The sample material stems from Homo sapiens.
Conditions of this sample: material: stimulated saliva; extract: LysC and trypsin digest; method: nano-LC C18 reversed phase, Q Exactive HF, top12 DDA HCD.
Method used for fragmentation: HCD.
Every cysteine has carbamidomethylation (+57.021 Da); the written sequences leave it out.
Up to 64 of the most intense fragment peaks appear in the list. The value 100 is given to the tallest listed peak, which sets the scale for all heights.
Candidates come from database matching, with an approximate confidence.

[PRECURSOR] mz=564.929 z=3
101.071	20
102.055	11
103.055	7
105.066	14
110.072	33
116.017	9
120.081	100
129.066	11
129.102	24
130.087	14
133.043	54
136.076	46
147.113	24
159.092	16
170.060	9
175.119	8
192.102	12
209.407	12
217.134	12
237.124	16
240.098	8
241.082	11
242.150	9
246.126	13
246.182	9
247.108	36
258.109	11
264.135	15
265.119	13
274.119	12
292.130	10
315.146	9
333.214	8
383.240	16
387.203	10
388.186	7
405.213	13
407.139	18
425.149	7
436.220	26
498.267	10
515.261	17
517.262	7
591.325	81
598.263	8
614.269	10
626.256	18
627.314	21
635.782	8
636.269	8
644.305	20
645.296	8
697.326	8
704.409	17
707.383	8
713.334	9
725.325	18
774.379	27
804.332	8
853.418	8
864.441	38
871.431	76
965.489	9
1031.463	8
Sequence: QYLQQ[Deamidated]CPFEDHVK
Match probability: 85%
Competing matches: QYLQ[Deamidated]QCPFEDHVK (15%)
The doubt is over which residue is modified.
Matched intensity: 61%; Cleavages seen: 10 of 12; Organism: Homo sapiens; Measured neutral mass: 1691.765 Da
Labelled peaks for the leading candidate:
101.07 → a1
102.06 → E immonium
110.07 → H immonium
120.08 → F immonium
129.10 → y1-H2O
130.09 → y1-NH3
133.04 → C(cam) immonium
136.08 → Y immonium
147.11 → y1
242.15 → internal-LQ
246.18 → y2
258.11 → internal-QQ[Deamidated]
264.14 → a2
274.12 → b2-H2O
292.13 → b2
383.24 → y3
387.20 → b3-H2O
388.19 → b3-NH3
405.21 → b3
436.22 → y7^2
498.27 → y4
515.26 → b4-H2O
626.26 → internal-PFEDH
627.31 → y5
635.78 → y10-H2O^2
636.27 → y10-NH3^2
644.31 → b5-H2O
725.33 → internal-PFEDHV
774.38 → y6
804.33 → b6-H2O
853.42 → y7-H2O
871.43 → y7
1031.46 → y8